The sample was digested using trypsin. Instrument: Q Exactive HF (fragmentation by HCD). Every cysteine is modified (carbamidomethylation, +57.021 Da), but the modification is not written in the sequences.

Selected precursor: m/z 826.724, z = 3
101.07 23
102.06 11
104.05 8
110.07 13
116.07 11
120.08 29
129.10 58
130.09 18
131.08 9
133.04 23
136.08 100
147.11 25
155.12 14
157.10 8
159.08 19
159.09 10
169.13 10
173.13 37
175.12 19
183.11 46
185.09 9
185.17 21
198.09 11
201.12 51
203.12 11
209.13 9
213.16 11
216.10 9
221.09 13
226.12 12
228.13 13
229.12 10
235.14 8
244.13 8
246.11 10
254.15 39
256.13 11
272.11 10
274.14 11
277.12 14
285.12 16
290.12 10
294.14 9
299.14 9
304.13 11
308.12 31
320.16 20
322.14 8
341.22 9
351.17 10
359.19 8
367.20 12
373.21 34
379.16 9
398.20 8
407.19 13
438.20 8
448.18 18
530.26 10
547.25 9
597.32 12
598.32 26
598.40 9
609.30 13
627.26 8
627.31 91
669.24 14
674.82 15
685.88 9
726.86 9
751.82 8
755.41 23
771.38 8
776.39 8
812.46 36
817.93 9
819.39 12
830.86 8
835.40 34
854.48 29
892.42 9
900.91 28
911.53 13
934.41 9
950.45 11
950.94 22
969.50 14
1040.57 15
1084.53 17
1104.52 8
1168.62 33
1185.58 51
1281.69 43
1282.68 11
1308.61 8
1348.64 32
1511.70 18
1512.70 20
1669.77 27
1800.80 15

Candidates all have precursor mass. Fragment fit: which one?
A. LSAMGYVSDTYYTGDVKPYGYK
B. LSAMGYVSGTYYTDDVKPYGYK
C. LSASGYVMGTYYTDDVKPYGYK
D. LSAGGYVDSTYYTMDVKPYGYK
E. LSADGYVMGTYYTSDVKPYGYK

C fits best.

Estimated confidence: very high, 99%
Peak annotations:
- imm. M, 104.05
- y1-18, 129.10
- y1-17, 130.09
- SA-28 internal, 131.08
- imm. Y, 136.08
- y1, 147.11
- SA internal, 159.08
- a2, 173.13
- b2-18, 183.11
- ASG-18 internal, 198.09
- b2, 201.12
- ASG internal, 216.10
- GY internal, 221.09
- SAS internal, 246.11
- b3-18, 254.15
- MGT-18 internal, 272.11
- MGT internal, 290.12
- GTY-18 internal, 304.13
- SGY internal, 308.12
- GYV internal, 320.16
- GTY internal, 322.14
- b4, 359.19
- y3, 367.20
- ASGY internal, 379.16
- b5-18, 398.20
- SGYV internal, 407.19
- y4, 530.26
- y5, 627.31
- y11^2, 674.82
- y6, 755.41
- y14^2, 835.40
- y7, 854.48
- y15^2, 900.91
- y16^2, 950.45
- y16^2 iso1, 950.94
- y8, 969.50
- y9, 1084.53
- y10, 1185.58
- y11, 1348.64
- y12, 1511.70
- y12 iso1, 1512.70
- y14, 1669.77
- y15, 1800.80